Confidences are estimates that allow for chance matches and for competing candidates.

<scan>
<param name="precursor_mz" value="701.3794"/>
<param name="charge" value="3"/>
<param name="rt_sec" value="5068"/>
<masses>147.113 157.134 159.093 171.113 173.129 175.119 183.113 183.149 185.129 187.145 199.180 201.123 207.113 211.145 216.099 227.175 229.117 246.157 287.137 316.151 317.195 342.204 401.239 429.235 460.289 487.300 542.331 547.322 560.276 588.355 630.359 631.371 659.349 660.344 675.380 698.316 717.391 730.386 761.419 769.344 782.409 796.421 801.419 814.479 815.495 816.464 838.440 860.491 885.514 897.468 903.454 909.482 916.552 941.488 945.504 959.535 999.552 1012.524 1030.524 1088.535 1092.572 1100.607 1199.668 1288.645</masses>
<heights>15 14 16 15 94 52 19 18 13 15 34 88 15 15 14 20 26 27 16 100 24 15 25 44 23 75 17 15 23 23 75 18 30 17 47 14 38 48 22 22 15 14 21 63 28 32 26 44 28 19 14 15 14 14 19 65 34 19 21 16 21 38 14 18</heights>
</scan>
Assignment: SIDIIMTEVTNAIAE(+14.02)GLAAR (90%)
Formula: C90H156N24O31S
Theoretical neutral mass: 2101.1089 Da
Mass error: +3.5 ppm
Observed mass: 2101.116 Da
Order taken from the database: S1-I2, I5-E8, I13-A14, G16-L17
Matched peaks: 316.151 (b3); 173.129 (a2); 201.123 (b2); 487.300 (y5); 630.359 (y6); 814.479 (y8); 175.119 (y1); 429.235 (b4); 1100.607 (y11); 199.180 (int II-CO); 999.552 (y10); 885.514 (y9); 246.157 (y2); 229.117 (int ID); 401.239 (a4); 317.195 (y3); 227.175 (int II); 183.113 (b2-H2O); 1288.645 (b12); 287.137 (int TNA); 171.113 (int GL); 342.204 (int IDI); 216.099 (int TN); 157.134 (int AI-CO); 1199.668 (y12); 903.454 (b8); 185.129 (int AI)

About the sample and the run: Source organism: Maribacter sp. MAR_2009_72. Experimental condition: strain: MAR_2009_72 (DSM 29384); material: cells; medium: HaHa_100V with 0.3 g/L casamino acids; treatment: galactose; dose: 2 g/L; time: harvest at OD600 0.25. The digesting enzyme was trypsin. Spectra were acquired by HCD fragmentation; the instrument was Q Exactive HF.